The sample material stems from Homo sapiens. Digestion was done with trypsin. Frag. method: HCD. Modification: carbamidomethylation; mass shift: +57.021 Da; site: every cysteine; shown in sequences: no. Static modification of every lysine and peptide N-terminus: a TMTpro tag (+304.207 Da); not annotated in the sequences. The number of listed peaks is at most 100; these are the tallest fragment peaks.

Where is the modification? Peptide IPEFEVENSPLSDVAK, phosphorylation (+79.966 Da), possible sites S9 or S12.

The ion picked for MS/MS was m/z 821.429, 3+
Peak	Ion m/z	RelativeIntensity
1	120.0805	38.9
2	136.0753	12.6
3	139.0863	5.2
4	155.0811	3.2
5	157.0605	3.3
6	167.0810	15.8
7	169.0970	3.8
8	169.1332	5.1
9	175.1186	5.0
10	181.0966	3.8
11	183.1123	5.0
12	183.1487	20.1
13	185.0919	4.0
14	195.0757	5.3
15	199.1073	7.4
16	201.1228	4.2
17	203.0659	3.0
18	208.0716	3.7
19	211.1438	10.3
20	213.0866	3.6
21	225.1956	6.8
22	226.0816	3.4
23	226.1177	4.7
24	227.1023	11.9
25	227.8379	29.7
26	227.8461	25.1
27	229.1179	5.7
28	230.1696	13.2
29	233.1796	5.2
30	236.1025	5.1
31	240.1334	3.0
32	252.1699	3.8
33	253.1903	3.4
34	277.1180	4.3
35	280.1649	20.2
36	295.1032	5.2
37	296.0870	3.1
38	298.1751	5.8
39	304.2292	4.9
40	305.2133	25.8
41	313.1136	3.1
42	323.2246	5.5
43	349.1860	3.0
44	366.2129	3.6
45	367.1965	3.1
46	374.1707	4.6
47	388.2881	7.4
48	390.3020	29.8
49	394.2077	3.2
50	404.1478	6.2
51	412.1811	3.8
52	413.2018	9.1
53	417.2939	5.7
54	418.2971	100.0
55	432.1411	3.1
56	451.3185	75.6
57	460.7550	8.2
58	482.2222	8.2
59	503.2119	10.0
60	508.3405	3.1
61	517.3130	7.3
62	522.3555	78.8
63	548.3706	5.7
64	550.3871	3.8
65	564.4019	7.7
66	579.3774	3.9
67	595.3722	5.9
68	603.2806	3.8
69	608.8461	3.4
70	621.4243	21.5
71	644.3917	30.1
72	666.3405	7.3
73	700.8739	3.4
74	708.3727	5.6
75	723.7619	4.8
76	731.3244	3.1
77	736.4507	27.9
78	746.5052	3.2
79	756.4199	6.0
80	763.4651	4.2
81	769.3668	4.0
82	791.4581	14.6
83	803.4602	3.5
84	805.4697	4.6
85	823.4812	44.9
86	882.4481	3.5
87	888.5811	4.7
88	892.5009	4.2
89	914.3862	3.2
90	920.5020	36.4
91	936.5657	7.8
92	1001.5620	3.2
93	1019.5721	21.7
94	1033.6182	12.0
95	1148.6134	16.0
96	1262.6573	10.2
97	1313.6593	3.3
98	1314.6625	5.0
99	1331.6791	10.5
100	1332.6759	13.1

Modified at S9: IPEFEVENS(ph)PLSDVAK. Take y5 at 823.4812, y6 at 936.5657 and y7 at 1033.6182: this evidence fits S9 and not S12.

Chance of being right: 99%
Fragment matches: 120.08 [F immonium], 183.11 [internal-LS-H2O], 183.15 [internal-PL-CO], 199.11 [internal-PE-CO], 201.12 [internal-LS], 203.07 [internal-SD], 211.14 [internal-PL], 227.10 [internal-PE], 229.12 [internal-EV], 277.12 [internal-EF], 280.16 [internal-PLS-H2O], 298.18 [internal-PLS], 305.21 [tag ion], 374.17 [internal-PEF], 390.30 [a1], 413.20 [internal-PLSD], 418.30 [b1], 451.32 [y1], 503.21 [internal-PEFE], 517.31 [y7++], 522.36 [y2], 608.85 [y9-H3PO4++], 621.42 [y3], 644.39 [b3], 731.32 [internal-PEFEVE], 736.45 [y4], 763.47 [a4], 791.46 [b4], 805.47 [y5-H2O], 823.48 [y5], 920.50 [b5], 936.57 [y6], 1001.56 [b6-H2O], 1019.57 [b6], 1033.62 [y7], 1148.61 [b7], 1262.66 [b8], 1314.66 [y9], 1331.68 [b9-H3PO4], 1332.68 [b9-H3PO4 13C]